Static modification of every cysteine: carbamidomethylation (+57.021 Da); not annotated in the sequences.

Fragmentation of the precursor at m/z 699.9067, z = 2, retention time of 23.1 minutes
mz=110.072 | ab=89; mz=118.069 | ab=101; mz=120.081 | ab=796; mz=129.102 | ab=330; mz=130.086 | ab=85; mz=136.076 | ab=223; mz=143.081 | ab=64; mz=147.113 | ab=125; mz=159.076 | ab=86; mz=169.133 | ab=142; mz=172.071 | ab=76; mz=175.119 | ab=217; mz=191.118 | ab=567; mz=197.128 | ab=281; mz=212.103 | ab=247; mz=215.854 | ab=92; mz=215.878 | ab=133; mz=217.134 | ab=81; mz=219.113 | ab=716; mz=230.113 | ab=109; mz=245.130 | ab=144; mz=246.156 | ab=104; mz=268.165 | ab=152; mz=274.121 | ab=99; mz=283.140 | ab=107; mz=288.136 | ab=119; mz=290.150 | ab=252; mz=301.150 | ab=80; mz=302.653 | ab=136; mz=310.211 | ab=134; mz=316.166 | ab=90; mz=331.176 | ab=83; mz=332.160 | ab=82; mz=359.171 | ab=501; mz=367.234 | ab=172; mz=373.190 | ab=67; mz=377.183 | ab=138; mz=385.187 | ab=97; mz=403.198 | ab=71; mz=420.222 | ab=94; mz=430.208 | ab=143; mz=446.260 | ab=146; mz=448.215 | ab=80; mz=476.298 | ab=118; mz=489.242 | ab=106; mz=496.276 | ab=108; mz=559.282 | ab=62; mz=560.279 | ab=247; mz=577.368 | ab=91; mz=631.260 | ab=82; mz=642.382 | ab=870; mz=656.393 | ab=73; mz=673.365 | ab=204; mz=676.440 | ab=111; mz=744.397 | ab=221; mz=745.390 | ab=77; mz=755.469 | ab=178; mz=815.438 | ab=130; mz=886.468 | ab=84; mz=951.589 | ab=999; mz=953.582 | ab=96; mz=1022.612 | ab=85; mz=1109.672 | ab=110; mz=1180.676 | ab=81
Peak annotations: 147.11 y1; 446.26 y4; 642.38 y6; 755.47 y7; 951.59 y9; 476.30 y9 2+; 219.11 b2; 290.15 b3; 377.18 b4; 448.22 b5; 129.10 y1-H2O; 130.09 y1-NH3; 359.17 b4-H2O; 430.21 b5-H2O; 191.12 a2; 420.22 a5; 159.08 internal AS; 169.13 internal PV-CO; 197.13 internal PV; 212.10 internal ASA-H2O; 230.11 internal ASA; 268.17 internal APV; 310.21 internal PVI; 367.23 internal PVAV; 496.28 internal PVAVE; 577.37 internal PVIPVA; 120.08 imm F
Interpretation: AFASAPVIPVAVEK - 0.99
Formula: C66H107N15O18; Mass error: +5.0 ppm; Intensity explained: 65%; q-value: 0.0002; Observed mass: 1397.799 Da

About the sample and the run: The specimen is from Brachypodium distachyon. Experimental condition: material: leaf; health: healthy; extract: co-immunoprecipitation eluate, in-gel trypsin digest. The proteins underwent trypsin digestion. Fragmentation was carried out by HCD, with Q Exactive HF as the instrument.